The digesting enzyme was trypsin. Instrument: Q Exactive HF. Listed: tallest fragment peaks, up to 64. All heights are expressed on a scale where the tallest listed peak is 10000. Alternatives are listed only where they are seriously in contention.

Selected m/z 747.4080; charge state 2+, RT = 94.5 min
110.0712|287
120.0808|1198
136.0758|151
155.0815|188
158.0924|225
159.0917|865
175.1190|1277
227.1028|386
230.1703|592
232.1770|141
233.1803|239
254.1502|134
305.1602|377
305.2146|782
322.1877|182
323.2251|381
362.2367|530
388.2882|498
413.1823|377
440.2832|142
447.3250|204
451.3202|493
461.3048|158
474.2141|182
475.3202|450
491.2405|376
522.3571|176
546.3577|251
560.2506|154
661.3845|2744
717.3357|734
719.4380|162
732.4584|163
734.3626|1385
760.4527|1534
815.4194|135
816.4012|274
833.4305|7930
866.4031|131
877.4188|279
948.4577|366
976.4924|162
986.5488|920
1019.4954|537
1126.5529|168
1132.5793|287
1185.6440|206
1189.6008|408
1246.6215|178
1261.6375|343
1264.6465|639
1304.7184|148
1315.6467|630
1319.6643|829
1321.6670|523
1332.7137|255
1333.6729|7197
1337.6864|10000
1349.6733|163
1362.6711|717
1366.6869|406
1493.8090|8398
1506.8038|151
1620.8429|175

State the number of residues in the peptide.
10 amino acid residues.

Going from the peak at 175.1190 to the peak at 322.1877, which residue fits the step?
The residue mass of phenylalanine (F) is 147.0684, which matches the gap of 147.0687.

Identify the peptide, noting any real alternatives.
* [TMTpro]-GIADVPEWFR - 0.99

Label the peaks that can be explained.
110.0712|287 n/a
120.0808|1198 imm. F
136.0758|151 n/a
155.0815|188 n/a
158.0924|225 y1-NH3+
159.0917|865 imm. W
175.1190|1277 y1+
227.1028|386 n/a
230.1703|592 n/a
232.1770|141 n/a
233.1803|239 n/a
254.1502|134 n/a
305.1602|377 y2-NH3+
305.2146|782 intact tag
322.1877|182 y2+
323.2251|381 n/a
362.2367|530 b1+
388.2882|498 n/a
413.1823|377 internal PEW
440.2832|142 n/a
447.3250|204 a2+
451.3202|493 n/a
461.3048|158 n/a
474.2141|182 n/a
475.3202|450 b2+
491.2405|376 y3-NH3+
522.3571|176 n/a
546.3577|251 b3+
560.2506|154 internal PEWF
661.3845|2744 b4+
717.3357|734 y5-NH3+
719.4380|162 n/a
732.4584|163 a5+
734.3626|1385 y5+
760.4527|1534 b5+
815.4194|135 y6-H2O+
816.4012|274 y6-NH3+
833.4305|7930 y6+
866.4031|131 n/a
877.4188|279 n/a
948.4577|366 y7+
976.4924|162 n/a
986.5488|920 b7+
1019.4954|537 y8+
1126.5529|168 n/a
1132.5793|287 y9+
1185.6440|206 n/a
1189.6008|408 n/a
1246.6215|178 n/a
1261.6375|343 n/a
1264.6465|639 n/a
1304.7184|148 n/a
1315.6467|630 n/a
1319.6643|829 n/a
1321.6670|523 n/a
1332.7137|255 n/a
1333.6729|7197 n/a
1337.6864|10000 n/a
1349.6733|163 n/a
1362.6711|717 n/a
1366.6869|406 n/a
1493.8090|8398 precursor+
1506.8038|151 n/a
1620.8429|175 n/a

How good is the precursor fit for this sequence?
By calculation the m/z is 747.4072, which means an error of +1.0 ppm.

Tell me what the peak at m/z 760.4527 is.
The ion b5+ accounts for m/z 760.4527: the first 5 residues (GIADV), charge 1+.